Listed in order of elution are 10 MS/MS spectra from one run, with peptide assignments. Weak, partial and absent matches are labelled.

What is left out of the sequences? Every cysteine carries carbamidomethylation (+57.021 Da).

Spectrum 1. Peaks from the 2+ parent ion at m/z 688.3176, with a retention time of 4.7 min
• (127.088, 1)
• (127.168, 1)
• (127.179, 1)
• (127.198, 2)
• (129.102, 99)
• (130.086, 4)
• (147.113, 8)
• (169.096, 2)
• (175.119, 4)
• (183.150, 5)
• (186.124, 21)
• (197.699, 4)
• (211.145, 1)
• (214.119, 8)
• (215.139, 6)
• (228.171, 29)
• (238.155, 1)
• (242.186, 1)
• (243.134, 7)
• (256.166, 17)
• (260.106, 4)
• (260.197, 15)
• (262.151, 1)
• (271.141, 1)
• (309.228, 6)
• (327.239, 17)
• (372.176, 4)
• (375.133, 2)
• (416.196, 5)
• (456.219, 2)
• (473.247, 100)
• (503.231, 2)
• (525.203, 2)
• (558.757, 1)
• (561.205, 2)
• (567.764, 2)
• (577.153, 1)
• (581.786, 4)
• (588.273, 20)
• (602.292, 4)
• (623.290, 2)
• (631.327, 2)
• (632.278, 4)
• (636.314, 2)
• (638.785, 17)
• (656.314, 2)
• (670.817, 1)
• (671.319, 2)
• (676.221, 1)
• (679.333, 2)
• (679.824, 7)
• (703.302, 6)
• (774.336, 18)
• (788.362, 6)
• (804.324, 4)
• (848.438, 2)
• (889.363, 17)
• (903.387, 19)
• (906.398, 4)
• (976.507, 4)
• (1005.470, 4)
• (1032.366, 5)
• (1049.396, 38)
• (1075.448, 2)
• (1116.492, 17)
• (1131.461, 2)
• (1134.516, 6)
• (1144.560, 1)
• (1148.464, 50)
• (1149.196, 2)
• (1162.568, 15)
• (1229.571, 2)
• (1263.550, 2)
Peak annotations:
473.25 → y_4
1148.46 → y_10
1049.40 → y_9
228.17 → b_2
588.27 → y_5
903.39 → b_8
774.34 → y_7
638.79 → y_11^2
889.36 → y_8
327.24 → b_3
788.36 → b_7
309.23 → b_3-H2O
703.30 → y_6
1032.37 → y_9-NH3
260.11 → int(VC)
175.12 → y_1
602.29 → b_5
525.20 → y_9^2
456.22 → y_4-NH3
656.31 → b_6-NH3
503.23 → int(KVCD)
375.13 → int(VCD)
262.15 → y_2
211.15 → b_2-NH3
Call: VKVCDADDPNSR 99%
Elemental formula: C54H90N18O22S; Bonds covered: 10 of 11; Order taken from the database: P9-N10
Apparently also in the isolation window: NVGEQTSREDLK [z=2] - y_1 147.11, b_2 214.12, y_2 260.20, b_3 271.14, y_8 976.51, b_10 1116.49, y_10 1162.57, b_11 1229.57

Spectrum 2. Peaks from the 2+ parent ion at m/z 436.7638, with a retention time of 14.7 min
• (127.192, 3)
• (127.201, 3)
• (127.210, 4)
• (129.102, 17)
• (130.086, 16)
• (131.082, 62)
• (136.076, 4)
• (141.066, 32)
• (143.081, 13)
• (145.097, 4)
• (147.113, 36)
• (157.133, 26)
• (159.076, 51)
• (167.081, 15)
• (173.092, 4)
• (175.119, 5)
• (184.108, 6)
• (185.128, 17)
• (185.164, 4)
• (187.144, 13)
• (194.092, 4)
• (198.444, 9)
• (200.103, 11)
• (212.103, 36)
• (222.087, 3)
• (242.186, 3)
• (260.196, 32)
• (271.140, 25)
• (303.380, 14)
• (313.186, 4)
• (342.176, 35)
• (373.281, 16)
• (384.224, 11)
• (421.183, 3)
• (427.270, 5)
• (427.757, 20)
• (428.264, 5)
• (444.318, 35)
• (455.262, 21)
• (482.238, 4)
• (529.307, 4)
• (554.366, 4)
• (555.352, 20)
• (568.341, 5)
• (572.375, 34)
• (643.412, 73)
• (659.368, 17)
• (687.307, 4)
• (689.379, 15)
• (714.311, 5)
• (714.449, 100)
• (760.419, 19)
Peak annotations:
714.45 → y_7
643.41 → y_6
131.08 → a_2
159.08 → b_2
212.10 → b_3-H2O
147.11 → y_1
342.18 → int(AAQA)
444.32 → y_4
572.38 → y_5
260.20 → y_2
141.07 → b_2-H2O
157.13 → int(AI-CO)
271.14 → int(AAQ)
555.35 → y_5-NH3
427.76 → p-H2O^2
129.10 → y_1-H2O
185.13 → int(AI)
373.28 → y_3
130.09 → y_1-NH3
143.08 → int(AA)
200.10 → int(AQ)
384.22 → int(AQAI)
313.19 → int(QAI)
482.24 → b_6-H2O
145.10 → int(TA-CO)
173.09 → int(TA)
242.19 → y_2-H2O
Call: GTAAQAILK 99%
Elemental formula: C38H69N11O12; Bonds covered: 7 of 8; Order taken from the database: G1-T2

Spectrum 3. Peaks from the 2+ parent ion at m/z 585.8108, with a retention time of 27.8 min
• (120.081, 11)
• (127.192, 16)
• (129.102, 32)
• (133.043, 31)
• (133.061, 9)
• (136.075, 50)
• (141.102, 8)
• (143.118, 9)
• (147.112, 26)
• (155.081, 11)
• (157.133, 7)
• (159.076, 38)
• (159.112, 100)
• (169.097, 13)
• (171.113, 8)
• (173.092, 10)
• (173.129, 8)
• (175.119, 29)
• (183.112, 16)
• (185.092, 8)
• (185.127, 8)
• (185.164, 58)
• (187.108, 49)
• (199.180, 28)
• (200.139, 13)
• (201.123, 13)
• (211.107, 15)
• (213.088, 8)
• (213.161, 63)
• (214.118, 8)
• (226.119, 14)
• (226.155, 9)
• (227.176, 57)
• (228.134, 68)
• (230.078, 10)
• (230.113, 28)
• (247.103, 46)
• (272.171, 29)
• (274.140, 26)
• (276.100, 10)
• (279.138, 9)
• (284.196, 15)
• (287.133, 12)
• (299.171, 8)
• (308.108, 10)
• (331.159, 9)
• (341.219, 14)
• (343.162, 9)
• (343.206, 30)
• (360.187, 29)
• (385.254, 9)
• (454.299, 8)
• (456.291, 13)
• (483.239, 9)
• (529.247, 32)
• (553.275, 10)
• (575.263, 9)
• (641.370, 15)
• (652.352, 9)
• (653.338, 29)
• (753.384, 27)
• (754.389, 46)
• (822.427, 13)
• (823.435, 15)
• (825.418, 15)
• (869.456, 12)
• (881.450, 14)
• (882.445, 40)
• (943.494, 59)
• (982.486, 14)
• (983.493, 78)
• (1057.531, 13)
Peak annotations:
228.13 → b_2
943.49 → y_9
343.21 → y_3
272.17 → y_2
175.12 → y_1
211.11 → b_2-NH3
641.37 → y_6
881.45 → b_9-H2O
456.29 → y_4
200.14 → a_2
1057.53 → y_10
287.13 → int(TNA)
299.17 → int(NAL)
Call: INSNTNALAPR 90%
Elemental formula: C48H83N17O17; Bonds covered: 7 of 10; Order taken from the database: S3-T5, N6-A7

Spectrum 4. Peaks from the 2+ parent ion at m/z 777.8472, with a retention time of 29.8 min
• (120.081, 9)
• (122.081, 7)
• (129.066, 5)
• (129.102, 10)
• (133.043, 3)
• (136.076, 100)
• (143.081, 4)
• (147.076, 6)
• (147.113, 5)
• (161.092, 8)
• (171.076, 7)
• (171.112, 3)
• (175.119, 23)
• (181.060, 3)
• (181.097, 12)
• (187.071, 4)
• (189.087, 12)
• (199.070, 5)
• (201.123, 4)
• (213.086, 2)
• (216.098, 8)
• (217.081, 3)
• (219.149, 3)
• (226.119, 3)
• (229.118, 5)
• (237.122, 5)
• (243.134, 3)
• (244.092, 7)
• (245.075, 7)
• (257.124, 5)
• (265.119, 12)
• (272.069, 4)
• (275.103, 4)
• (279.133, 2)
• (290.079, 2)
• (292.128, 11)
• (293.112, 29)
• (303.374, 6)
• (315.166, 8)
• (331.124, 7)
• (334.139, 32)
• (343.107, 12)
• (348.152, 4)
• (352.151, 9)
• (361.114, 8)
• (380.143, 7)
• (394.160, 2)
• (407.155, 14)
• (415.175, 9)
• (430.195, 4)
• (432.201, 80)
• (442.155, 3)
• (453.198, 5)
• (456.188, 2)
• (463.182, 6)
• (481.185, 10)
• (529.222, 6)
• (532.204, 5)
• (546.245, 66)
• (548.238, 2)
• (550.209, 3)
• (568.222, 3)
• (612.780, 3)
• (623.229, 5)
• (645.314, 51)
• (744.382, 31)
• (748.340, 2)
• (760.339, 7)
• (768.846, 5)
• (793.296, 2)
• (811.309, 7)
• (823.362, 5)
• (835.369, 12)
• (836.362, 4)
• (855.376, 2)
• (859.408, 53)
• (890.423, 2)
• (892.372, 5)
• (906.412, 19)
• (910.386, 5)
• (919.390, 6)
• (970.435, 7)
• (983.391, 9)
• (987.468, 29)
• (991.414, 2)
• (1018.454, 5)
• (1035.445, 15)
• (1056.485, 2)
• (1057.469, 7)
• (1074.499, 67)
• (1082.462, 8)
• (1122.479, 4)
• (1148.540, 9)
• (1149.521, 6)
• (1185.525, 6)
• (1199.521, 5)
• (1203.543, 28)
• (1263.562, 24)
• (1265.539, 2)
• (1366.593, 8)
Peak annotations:
136.08 → imm(Y)
432.20 → y_3
1074.50 → y_9
546.25 → y_4
859.41 → y_7
645.31 → y_5
334.14 → b_3-H2O
744.38 → y_6
293.11 → int(YE)
987.47 → y_8
1203.54 → y_10
175.12 → y_1
265.12 → int(TY)
189.09 → b_2
415.18 → y_3-NH3
352.15 → b_3
161.09 → a_2
1366.59 → y_11
216.10 → int(SQ)
811.31 → b_7
171.08 → b_2-H2O
380.14 → int(YES)
1057.47 → y_9-NH3
244.09 → int(QD)
331.12 → int(SQD)
970.44 → y_8-NH3
529.22 → y_4-NH3
1185.53 → y_10-H2O
463.18 → b_4-H2O
237.12 → int(TY-CO)
910.39 → b_8
199.07 → int(ES-H2O)
892.37 → b_8-H2O
768.85 → p-H2O^2
275.10 → int(YE-H2O)
430.20 → int(SQDV)
568.22 → b_5
550.21 → b_5-H2O
133.04 → imm(C(cam))
217.08 → int(ES)
793.30 → b_7-H2O
1056.49 → y_9-H2O
394.16 → int(TYE)
Call: STYESQDVVNPCR 99%
Elemental formula: C63H99N19O25S; Bonds covered: 10 of 12; Order taken from the database: S1-T2, P11-C12

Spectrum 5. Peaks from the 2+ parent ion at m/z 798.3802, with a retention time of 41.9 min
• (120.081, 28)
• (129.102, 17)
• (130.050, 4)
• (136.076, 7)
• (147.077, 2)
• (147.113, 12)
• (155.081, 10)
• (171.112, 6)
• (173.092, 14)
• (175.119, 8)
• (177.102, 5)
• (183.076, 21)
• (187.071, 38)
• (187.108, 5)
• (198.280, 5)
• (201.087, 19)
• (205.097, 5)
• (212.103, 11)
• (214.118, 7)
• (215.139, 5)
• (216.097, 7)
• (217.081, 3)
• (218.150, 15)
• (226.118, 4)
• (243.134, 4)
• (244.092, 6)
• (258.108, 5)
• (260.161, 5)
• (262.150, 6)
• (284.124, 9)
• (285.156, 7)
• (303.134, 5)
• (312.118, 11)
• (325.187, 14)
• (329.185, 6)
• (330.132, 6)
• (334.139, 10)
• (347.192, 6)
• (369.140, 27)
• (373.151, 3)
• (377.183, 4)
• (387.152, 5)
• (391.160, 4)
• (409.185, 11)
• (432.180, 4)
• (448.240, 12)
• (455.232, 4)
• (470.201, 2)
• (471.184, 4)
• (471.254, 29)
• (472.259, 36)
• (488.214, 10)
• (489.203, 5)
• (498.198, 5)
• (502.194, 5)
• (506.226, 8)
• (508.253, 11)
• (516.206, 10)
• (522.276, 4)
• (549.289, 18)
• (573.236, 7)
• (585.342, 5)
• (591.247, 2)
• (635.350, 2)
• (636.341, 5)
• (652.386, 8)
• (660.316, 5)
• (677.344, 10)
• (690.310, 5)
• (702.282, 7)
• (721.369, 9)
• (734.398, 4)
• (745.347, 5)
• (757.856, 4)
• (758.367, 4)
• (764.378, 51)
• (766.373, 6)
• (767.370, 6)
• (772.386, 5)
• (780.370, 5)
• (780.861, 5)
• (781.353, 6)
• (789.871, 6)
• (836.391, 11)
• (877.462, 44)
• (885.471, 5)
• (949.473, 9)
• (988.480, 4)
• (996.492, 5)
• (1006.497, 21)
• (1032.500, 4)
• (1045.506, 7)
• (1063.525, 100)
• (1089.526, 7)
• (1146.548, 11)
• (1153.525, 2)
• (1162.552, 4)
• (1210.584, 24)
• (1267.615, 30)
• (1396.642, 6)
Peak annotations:
508.25 → y_4
836.39 → y_7
1146.55 → y_11-CH4SO
409.19 → y_3
949.47 → y_8
721.37 → y_6
175.12 → y_1
285.16 → b_3
1089.53 → y_10-CH4SO
262.15 → y_2
789.87 → p-NH3^2
171.11 → b_2
885.47 → y_8-CH4SO
1153.53 → y_10
Call: IGNTGGM[Oxidation]LDNVVM[Oxidation]SR 75% or IGNTGM[Oxidation]GLDNVVM[Oxidation]SR 15%
Apparently also in the isolation window: EAEGFGELSQTTEAK [z=2] - y_1 147.11, b_2 201.09, y_2 218.15, y_3 347.19, b_4 387.15, y_4 448.24, y_5 549.29, y_6 677.34, y_7 764.38, y_8 877.46, y_9 1006.50, y_10 1063.53, y_11 1210.58, y_12 1267.62

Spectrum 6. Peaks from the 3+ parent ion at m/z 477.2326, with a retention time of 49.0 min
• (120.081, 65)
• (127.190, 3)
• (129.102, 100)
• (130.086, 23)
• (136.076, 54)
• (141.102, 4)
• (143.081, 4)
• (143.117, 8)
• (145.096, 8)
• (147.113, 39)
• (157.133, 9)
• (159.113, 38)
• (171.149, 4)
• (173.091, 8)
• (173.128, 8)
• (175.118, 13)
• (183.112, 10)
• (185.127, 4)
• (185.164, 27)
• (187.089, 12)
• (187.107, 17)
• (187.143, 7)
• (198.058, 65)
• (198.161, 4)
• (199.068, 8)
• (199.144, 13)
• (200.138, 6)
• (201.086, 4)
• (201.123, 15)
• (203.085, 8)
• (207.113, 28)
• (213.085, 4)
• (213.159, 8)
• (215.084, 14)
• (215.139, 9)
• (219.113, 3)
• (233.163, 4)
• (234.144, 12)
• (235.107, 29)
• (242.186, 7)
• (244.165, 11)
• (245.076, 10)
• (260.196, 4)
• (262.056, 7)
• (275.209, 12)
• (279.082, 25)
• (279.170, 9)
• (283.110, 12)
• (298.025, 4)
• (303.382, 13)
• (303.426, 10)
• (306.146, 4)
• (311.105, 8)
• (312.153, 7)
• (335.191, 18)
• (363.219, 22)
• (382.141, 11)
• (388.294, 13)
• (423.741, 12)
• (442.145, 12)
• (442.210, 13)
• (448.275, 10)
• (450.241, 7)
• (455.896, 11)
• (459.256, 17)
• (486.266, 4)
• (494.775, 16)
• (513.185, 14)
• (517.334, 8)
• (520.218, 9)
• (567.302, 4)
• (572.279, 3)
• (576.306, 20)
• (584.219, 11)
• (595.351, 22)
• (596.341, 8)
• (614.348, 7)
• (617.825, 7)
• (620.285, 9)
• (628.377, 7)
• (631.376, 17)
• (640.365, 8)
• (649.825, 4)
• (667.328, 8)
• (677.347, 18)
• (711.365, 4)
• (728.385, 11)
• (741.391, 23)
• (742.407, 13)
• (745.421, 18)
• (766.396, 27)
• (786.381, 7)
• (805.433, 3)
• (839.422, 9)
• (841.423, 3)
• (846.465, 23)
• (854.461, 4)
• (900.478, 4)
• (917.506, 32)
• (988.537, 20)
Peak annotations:
129.10 → y_1-H2O
136.08 → imm(Y)
147.11 → y_1
917.51 → y_8
279.08 → b_2
846.47 → y_7
130.09 → y_1-NH3
988.54 → y_9
576.31 → y_10^2
745.42 → y_6
459.26 → y_8^2
631.38 → y_5
494.78 → y_9^2
215.08 → b_2-CH4SO
513.19 → b_4
388.29 → y_3
423.74 → y_7^2
275.21 → y_2
442.15 → b_3
382.14 → int(M[Oxidation]YA)
455.90 → p-CH4SO^3
584.22 → b_5
728.39 → y_6-NH3
520.22 → b_5-CH4SO
517.33 → y_4
617.83 → y_11-CH4SO^2
614.35 → y_5-NH3
900.48 → y_8-NH3
486.27 → y_9-NH3^2
649.83 → y_11^2
306.15 → int(YAA)
567.30 → y_10-H2O^2
Call: MM[Oxidation]YAATNNELKK 85% or M[Oxidation]MYAATNNELKK 10%
Elemental formula: C60H100N16O20S2; Bonds covered: 11 of 11; Order taken from the database: none

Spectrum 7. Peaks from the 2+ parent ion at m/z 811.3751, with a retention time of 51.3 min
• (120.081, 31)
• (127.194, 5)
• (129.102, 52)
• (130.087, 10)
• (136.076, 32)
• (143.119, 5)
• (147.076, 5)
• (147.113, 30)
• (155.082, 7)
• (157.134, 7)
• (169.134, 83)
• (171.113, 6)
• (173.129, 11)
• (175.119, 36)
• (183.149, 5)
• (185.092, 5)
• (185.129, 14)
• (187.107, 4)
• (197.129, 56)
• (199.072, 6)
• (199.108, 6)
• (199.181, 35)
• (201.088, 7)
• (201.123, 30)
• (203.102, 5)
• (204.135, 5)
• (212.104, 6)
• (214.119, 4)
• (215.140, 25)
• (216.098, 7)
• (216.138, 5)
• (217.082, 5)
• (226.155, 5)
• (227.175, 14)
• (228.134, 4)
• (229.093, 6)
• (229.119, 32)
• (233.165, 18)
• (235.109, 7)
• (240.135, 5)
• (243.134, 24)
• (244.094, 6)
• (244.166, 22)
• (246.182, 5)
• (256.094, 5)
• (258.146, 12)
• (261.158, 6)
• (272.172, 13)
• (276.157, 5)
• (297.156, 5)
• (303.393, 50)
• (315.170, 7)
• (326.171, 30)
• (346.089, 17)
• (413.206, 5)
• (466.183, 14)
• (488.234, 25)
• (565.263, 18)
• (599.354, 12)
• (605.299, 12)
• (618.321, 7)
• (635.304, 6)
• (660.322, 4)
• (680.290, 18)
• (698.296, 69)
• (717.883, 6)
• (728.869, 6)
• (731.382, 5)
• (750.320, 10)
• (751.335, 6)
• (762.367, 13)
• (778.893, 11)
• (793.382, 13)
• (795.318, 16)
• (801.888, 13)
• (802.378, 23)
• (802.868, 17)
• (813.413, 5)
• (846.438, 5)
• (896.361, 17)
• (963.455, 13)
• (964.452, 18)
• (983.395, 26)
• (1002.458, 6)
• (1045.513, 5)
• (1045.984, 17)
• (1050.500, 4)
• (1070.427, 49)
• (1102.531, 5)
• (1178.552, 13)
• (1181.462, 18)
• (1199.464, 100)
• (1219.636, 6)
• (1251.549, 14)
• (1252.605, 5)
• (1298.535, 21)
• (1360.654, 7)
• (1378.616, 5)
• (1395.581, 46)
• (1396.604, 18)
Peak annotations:
1199.46 → y_10
698.30 → y_12^2
1070.43 → y_9
1395.58 → y_12
175.12 → y_1
199.18 → a_2
326.17 → int(PVE)
983.40 → y_8
802.38 → p-H2O^2
1298.54 → y_11
1181.46 → y_10-H2O
565.26 → y_4
680.29 → y_5
802.87 → p-NH3^2
896.36 → y_7
795.32 → y_6
466.18 → y_3
227.18 → b_2
413.21 → int(PVES)
Call: IIPVESSTDDVCMR 90%
Elemental formula: C66H112N18O25S2; Bonds covered: 11 of 13; Order taken from the database: C12-M13

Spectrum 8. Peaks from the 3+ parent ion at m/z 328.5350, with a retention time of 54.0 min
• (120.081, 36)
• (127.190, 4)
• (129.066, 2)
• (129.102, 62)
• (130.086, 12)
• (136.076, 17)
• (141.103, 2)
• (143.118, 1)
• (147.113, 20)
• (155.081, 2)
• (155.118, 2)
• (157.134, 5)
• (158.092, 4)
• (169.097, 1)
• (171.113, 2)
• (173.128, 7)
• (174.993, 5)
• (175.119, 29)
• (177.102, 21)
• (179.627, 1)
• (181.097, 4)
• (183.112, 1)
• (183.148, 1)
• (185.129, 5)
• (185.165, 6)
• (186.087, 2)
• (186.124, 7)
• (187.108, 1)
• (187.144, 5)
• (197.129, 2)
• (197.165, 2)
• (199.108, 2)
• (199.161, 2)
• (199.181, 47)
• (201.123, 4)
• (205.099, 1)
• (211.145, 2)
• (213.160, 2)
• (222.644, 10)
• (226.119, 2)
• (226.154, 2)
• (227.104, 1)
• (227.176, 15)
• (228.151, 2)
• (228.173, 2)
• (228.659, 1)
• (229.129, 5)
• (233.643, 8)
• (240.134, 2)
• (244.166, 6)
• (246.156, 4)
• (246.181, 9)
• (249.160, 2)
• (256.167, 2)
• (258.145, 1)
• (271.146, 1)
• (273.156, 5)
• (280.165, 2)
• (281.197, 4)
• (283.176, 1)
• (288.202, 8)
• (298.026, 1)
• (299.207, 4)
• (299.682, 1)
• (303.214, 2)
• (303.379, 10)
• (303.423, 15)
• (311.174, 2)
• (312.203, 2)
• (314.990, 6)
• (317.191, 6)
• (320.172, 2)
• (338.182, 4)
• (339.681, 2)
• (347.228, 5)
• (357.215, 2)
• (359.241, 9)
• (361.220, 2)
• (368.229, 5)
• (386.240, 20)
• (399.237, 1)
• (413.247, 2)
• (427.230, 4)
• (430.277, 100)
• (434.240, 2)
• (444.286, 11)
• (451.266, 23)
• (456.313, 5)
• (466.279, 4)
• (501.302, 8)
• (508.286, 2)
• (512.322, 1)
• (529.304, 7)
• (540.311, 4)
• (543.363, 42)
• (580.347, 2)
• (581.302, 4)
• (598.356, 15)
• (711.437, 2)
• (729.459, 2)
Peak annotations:
129.10 → y_1-H2O
386.24 → b_4
147.11 → y_1
598.36 → y_6
130.09 → y_1-NH3
444.29 → y_4
222.64 → y_4^2
246.18 → y_2
501.30 → y_5
368.23 → b_4-H2O
273.16 → b_3
347.23 → y_3
540.31 → b_6
711.44 → y_7
580.35 → y_6-H2O
228.17 → y_2-H2O
299.68 → y_6^2
512.32 → a_6
Call: SGKLPGPTVK 99%
Elemental formula: C44H78N12O13; Bonds covered: 7 of 9; Order taken from the database: S1-K3

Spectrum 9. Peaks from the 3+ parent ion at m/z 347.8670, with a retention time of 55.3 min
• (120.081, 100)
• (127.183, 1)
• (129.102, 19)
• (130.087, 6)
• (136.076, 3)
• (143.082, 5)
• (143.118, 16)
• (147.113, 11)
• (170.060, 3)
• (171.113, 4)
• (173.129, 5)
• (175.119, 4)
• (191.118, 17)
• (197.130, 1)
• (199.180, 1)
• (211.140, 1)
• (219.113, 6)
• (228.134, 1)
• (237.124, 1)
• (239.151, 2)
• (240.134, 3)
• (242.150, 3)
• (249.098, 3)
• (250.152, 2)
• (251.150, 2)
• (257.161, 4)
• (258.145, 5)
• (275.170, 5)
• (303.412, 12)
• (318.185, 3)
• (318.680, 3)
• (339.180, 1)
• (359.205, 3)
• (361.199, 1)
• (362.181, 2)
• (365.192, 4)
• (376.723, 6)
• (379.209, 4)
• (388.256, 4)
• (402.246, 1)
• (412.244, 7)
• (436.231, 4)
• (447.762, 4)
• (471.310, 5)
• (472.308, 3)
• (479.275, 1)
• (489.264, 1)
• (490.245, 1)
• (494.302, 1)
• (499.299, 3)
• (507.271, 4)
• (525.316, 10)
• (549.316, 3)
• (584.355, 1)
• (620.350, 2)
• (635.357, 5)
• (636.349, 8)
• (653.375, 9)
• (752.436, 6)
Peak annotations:
120.08 → imm(F)
129.10 → y_1-H2O
191.12 → a_2
143.12 → int(AV-CO)
147.11 → y_1
525.32 → y_4
653.38 → y_5
636.35 → y_5-NH3
412.24 → y_7^2
130.09 → y_1-NH3
376.72 → y_6^2
219.11 → b_2
752.44 → y_6
258.15 → y_2-NH3
275.17 → y_2
143.08 → int(AA)
171.11 → int(AV)
447.76 → y_8^2
379.21 → int(QHI)
507.27 → int(QHIQ)
388.26 → y_3
365.19 → int(VQH)
436.23 → int(AVQH)
257.16 → y_2-H2O
242.15 → int(IQ)
318.68 → y_5-NH3^2
251.15 → int(HI)
228.13 → int(VQ)
Call: FAAVQHIQK 99%
Elemental formula: C48H76N14O12; Bonds covered: 8 of 8; Order taken from the database: none

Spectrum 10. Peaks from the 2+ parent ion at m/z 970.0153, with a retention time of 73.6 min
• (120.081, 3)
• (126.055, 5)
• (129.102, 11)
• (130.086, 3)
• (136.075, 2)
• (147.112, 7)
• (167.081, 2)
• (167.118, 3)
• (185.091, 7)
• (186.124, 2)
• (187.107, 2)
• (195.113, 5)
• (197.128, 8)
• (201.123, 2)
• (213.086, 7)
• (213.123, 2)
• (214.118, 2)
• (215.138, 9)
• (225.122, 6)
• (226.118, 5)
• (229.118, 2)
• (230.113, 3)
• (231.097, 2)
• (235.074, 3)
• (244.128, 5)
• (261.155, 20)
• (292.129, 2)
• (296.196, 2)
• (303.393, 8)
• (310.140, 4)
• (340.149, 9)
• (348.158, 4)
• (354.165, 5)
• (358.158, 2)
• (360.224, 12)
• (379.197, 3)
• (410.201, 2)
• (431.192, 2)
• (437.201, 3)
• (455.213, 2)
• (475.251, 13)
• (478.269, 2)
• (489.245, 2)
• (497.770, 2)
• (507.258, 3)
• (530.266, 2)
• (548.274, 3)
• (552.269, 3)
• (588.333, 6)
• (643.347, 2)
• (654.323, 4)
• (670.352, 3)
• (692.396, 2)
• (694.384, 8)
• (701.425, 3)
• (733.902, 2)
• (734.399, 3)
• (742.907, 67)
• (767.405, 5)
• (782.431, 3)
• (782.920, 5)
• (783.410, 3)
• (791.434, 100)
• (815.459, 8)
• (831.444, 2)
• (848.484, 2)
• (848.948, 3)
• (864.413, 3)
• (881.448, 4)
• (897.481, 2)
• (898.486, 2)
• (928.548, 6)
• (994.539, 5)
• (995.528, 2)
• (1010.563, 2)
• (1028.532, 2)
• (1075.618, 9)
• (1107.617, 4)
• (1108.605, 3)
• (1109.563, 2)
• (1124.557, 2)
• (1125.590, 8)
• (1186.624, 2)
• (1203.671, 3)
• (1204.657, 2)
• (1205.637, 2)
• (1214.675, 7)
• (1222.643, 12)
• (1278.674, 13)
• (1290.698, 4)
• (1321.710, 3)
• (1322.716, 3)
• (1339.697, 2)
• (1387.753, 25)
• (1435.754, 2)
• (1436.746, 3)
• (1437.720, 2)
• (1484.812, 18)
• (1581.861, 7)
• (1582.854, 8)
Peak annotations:
791.43 → y_14^2
742.91 → y_13^2
1387.75 → y_12
261.16 → y_2
1484.81 → y_13
475.25 → y_4
360.22 → y_3
129.10 → y_1-H2O
340.15 → b_3-H2O
215.14 → a_2
1075.62 → y_9
694.38 → y_12^2
1582.85 → y_14 isotope
815.46 → y_7
185.09 → int(PS)
1581.86 → y_14
147.11 → y_1
213.09 → int(DP)
588.33 → y_5
225.12 → b_2-H2O
928.55 → y_8
195.11 → int(PP)
244.13 → y_2-NH3
782.92 → y_14-NH3^2
1290.70 → y_11
654.32 → int(PPPSQF)
310.14 → int(DPP)
437.20 → b_4-H2O
120.08 → imm(F)
670.35 → int(PPSQFI)
701.43 → y_6
552.27 → b_5
848.95 → y_15^2
782.43 → y_14-H2O^2
734.40 → y_13-NH3^2
1203.67 → y_10
167.12 → int(PP-CO)
507.26 → int(PPPSQ)
379.20 → int(PPPS)
130.09 → y_1-NH3
864.41 → b_8
214.12 → int(VN)
733.90 → y_13-H2O^2
455.21 → b_4
201.12 → int(ID-CO)
167.08 → int(PS-H2O)
186.12 → int(VN-CO)
1124.56 → b_10
410.20 → int(PPSQ)
358.16 → b_3
229.12 → int(ID)
Call: EIDPPPSQFINLLDVNK 99%
Elemental formula: C88H139N21O28; Bonds covered: 15 of 16; Order taken from the database: E1-I2

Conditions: The proteins had been digested by trypsin. Fragmentation = HCD.